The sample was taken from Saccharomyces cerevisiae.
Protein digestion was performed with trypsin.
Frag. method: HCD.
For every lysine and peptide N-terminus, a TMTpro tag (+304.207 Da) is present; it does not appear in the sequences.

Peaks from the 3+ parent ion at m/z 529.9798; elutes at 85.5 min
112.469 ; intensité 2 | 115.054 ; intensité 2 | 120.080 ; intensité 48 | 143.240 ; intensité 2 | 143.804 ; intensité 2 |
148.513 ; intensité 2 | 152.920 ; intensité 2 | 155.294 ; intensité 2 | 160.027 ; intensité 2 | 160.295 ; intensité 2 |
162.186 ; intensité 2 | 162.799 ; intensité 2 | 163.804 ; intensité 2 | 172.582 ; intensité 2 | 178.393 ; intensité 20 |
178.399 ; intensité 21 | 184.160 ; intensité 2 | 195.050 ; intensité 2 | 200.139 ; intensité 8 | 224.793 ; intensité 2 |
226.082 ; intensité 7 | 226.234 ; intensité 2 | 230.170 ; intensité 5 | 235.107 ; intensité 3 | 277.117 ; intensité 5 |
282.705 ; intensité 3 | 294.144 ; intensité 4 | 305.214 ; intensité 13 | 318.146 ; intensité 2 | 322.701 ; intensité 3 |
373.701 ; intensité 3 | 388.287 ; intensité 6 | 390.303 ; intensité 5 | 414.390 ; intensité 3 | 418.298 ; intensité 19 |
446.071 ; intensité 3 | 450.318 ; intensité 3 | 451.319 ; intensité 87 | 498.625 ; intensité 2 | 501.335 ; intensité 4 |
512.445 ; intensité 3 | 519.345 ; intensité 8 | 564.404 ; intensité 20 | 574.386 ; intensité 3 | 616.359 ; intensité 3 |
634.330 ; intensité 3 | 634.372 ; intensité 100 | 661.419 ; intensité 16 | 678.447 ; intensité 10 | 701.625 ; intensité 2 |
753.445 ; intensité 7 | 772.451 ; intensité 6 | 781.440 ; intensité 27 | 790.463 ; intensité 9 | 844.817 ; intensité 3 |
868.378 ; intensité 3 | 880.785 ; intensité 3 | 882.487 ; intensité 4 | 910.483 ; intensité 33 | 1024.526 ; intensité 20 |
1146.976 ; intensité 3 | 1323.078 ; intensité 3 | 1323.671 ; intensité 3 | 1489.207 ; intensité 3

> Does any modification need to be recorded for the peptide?
No.

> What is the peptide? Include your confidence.
LTDFENLK - 99%

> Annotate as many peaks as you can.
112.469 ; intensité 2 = ? | 115.054 ; intensité 2 = ? | 120.080 ; intensité 48 = imm(F) | 143.240 ; intensité 2 = ? | 143.804 ; intensité 2 = ? |
148.513 ; intensité 2 = ? | 152.920 ; intensité 2 = ? | 155.294 ; intensité 2 = ? | 160.027 ; intensité 2 = ? | 160.295 ; intensité 2 = ? |
162.186 ; intensité 2 = ? | 162.799 ; intensité 2 = ? | 163.804 ; intensité 2 = ? | 172.582 ; intensité 2 = ? | 178.393 ; intensité 20 = ? |
178.399 ; intensité 21 = ? | 184.160 ; intensité 2 = ? | 195.050 ; intensité 2 = ? | 200.139 ; intensité 8 = ? | 224.793 ; intensité 2 = ? |
226.082 ; intensité 7 = ? | 226.234 ; intensité 2 = ? | 230.170 ; intensité 5 = ? | 235.107 ; intensité 3 = ? | 277.117 ; intensité 5 = internal FE |
282.705 ; intensité 3 = y2^2 | 294.144 ; intensité 4 = ? | 305.214 ; intensité 13 = cleaved tag | 318.146 ; intensité 2 = ? | 322.701 ; intensité 3 = ? |
373.701 ; intensité 3 = ? | 388.287 ; intensité 6 = ? | 390.303 ; intensité 5 = a1 | 414.390 ; intensité 3 = ? | 418.298 ; intensité 19 = b1 |
446.071 ; intensité 3 = ? | 450.318 ; intensité 3 = ? | 451.319 ; intensité 87 = y1 | 498.625 ; intensité 2 = ? | 501.335 ; intensité 4 = b2-H2O |
512.445 ; intensité 3 = ? | 519.345 ; intensité 8 = b2 | 564.404 ; intensité 20 = y2 | 574.386 ; intensité 3 = ? | 616.359 ; intensité 3 = b3-H2O |
634.330 ; intensité 3 = ? | 634.372 ; intensité 100 = b3 | 661.419 ; intensité 16 = y3-NH3 | 678.447 ; intensité 10 = y3 | 701.625 ; intensité 2 = ? |
753.445 ; intensité 7 = a4 | 772.451 ; intensité 6 = ? | 781.440 ; intensité 27 = b4 | 790.463 ; intensité 9 = y4-NH3 | 844.817 ; intensité 3 = ? |
868.378 ; intensité 3 = ? | 880.785 ; intensité 3 = ? | 882.487 ; intensité 4 = a5 | 910.483 ; intensité 33 = b5 | 1024.526 ; intensité 20 = b6 |
1146.976 ; intensité 3 = ? | 1323.078 ; intensité 3 = ? | 1323.671 ; intensité 3 = ? | 1489.207 ; intensité 3 = ?

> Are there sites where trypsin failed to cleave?
Zero.